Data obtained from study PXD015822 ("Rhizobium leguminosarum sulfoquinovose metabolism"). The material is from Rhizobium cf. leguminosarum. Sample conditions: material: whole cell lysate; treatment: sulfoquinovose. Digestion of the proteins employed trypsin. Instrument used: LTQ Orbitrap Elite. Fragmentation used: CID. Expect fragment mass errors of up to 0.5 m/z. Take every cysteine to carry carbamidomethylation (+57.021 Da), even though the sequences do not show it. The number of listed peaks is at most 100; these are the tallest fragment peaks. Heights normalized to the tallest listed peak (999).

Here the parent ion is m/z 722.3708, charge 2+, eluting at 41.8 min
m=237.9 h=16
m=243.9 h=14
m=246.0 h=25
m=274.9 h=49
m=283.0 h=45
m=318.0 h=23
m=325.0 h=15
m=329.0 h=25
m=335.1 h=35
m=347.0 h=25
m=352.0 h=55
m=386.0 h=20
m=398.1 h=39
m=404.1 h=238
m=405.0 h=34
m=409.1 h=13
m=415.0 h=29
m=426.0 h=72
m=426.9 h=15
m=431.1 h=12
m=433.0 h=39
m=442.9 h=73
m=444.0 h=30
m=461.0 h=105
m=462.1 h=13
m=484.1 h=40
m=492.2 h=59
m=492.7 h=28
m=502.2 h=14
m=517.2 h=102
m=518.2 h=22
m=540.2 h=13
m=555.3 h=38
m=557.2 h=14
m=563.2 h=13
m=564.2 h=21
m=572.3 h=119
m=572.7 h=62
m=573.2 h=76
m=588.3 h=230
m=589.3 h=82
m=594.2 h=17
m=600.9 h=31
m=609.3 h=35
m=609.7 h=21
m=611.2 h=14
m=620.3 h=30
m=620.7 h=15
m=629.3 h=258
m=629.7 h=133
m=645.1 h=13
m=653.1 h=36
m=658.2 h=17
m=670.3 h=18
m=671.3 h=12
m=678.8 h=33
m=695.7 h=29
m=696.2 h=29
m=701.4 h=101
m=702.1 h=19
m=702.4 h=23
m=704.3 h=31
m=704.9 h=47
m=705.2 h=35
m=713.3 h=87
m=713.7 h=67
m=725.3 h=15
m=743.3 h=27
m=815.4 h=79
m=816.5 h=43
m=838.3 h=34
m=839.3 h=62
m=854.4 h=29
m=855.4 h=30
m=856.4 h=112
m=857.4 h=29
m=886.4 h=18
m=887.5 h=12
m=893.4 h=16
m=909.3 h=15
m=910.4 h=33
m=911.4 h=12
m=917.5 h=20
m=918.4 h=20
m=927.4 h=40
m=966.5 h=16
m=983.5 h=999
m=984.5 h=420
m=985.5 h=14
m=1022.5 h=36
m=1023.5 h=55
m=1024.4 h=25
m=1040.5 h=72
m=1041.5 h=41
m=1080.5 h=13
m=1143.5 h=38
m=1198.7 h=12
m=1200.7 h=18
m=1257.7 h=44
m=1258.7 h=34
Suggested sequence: SVGGCPANIAIGTAR (99%)
Elemental formula: C59H102N20O20S
Monoisotopic mass: 1442.7300 Da
Mass error: -2.0 ppm
Share of listed intensity explained: 63%
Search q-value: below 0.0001
Precursor neutral mass: 1442.727 Da
Residues whose order the peaks leave open: S1-V2, P6-A7, G12-R15
Explained peaks: 404.1 y4, 517.2 y5, 588.3 y6, 701.4 y7, 815.4 y8, 983.5 y10, 1143.5 y11, 572.3 y11 2+, 1257.7 y13, 629.7 y13 2+, 461.0 b5, 743.3 b8, 856.4 b9, 927.4 b10, 1040.5 b11, 283.0 b4-H2O, 838.3 b9-H2O, 839.3 b9-NH3, 910.4 b10-NH3, 1022.5 b11-H2O, 1023.5 b11-NH3, 713.3 precursor-H2O 2+, 405.0 y4 iso1, 462.1 b5 iso1, 518.2 y5 iso1, 589.3 y6 iso1, 816.5 y8 iso1, 857.4 b9 iso1, 911.4 b10-NH3 iso1, 984.5 y10 iso1, 1024.4 b11-NH3 iso1, 1041.5 b11 iso1, 1258.7 y13 iso1